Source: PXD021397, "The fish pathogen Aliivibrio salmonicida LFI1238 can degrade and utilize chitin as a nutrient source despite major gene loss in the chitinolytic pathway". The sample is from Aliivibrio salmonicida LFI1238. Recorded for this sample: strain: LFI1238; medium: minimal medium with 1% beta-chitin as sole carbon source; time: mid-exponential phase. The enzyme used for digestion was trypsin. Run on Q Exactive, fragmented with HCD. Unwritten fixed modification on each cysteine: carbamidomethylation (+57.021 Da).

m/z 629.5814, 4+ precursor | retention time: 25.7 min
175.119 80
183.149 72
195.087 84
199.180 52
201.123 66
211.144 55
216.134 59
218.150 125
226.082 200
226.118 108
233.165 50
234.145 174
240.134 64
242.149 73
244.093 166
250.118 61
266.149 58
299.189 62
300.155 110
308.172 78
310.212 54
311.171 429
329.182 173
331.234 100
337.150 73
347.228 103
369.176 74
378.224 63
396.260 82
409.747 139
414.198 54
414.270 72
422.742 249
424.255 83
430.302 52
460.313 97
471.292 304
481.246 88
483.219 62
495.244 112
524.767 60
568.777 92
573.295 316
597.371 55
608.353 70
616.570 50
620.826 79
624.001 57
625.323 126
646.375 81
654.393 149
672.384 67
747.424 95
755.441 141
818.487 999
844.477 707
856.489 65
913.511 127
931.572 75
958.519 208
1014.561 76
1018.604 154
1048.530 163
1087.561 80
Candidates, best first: {"ENKEALQGHFLYATGTTGHLLSK": "90%"}
Chemical formula: C112H175N31O35
Share of listed intensity explained: 24%
Bonds covered: 10 of 22
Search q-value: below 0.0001
Protein match: Methylglyoxal synthase (mgsA, B6EI79)
Ions assigned:
| m/z | ion |
|---|---|
| 234.145 | y2+ |
| 347.228 | y3+ |
| 460.313 | y4+ |
| 597.371 | y5+ |
| 299.189 | y5++ |
| 654.393 | y6+ |
| 755.441 | y7+ |
| 378.224 | y7++ |
| 856.489 | y8+ |
| 913.511 | y9+ |
| 1014.561 | y10+ |
| 244.093 | b2+ |
| 216.134 | y2-H2O+ |
| 226.082 | b2-H2O+ |
| 483.219 | b4-H2O+ |
| 495.244 | b9-H2O++ |
| 568.777 | b10-H2O++ |
| 625.323 | prec-NH3++++ |
| 308.172 | int(GHL) |
Further peaks fit a co-eluting peptide: AGISIPLHPGAVK (2+), giving b3+ 242.149, b4+ 329.182, y5+ 471.292, y6+ 608.353, y8+ 818.487, y9+ 931.572, y10+ 1018.604